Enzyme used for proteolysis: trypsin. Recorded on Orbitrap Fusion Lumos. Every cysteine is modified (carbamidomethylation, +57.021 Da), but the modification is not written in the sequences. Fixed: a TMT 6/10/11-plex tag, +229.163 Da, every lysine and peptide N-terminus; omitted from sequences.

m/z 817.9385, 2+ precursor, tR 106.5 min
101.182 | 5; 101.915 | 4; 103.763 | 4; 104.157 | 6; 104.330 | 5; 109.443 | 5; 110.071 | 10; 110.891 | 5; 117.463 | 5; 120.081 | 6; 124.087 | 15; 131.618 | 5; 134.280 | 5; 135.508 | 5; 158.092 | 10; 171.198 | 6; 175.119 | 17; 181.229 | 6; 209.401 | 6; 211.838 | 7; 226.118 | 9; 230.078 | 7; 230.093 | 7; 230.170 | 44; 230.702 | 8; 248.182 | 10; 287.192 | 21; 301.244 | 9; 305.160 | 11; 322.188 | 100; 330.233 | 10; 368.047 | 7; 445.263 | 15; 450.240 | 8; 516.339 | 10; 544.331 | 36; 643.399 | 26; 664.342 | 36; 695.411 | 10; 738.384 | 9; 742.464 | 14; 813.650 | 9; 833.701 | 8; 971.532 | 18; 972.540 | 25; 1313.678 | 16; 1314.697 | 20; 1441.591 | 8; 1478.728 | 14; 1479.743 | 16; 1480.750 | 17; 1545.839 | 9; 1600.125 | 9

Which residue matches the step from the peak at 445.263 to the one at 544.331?
Here the gap is 99.068, a match for valine (V) with its residue mass of 99.068.

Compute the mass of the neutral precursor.
Evaluating 2 × (m/z − 1.00728) gives 1633.862 Da.

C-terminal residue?
It is arginine (R).

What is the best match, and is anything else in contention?
GASVVVNDLGGDFR - 99%

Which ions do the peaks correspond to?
{"y1": 175.119, "y2": 322.188, "y6": 664.342, "b1": 287.192, "b3": 445.263, "b4": 544.331, "b5": 643.399, "b6": 742.464, "b8": 971.532, "b12": 1313.678, "y1-NH3": 158.092, "y2-NH3": 305.160, "a2": 330.233, "int(ND)": 230.078, "immonium F": 120.081, "intact tag": 230.170}